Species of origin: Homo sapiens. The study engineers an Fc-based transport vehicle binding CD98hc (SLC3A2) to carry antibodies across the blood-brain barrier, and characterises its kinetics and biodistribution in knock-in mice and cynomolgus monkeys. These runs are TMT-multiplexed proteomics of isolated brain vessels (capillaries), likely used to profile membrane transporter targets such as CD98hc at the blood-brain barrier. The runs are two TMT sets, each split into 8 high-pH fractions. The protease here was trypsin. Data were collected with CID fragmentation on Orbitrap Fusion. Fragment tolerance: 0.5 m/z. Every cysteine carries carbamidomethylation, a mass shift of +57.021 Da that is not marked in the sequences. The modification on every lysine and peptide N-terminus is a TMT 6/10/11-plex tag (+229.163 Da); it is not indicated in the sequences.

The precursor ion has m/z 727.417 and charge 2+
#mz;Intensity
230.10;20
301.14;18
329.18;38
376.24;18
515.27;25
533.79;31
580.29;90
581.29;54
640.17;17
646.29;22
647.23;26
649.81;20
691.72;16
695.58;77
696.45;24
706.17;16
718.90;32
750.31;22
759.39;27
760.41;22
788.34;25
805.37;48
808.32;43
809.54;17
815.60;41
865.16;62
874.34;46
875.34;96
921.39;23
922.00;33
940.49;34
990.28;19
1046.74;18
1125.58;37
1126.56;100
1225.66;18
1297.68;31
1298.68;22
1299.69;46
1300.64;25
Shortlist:
- VWMIDFGK [firm, 99%]
Calculated mass: 1452.8205 Da
Bond coverage: 6 of 7
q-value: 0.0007
Neutral mass: 1452.819 Da
Peak labels: a1 301.14, b1 329.18, y1 376.24, b2 515.27, y3 580.29, b3 646.29, b4 759.39, y5 808.32, b5 874.34, y6-H2O 921.39, y7 1125.58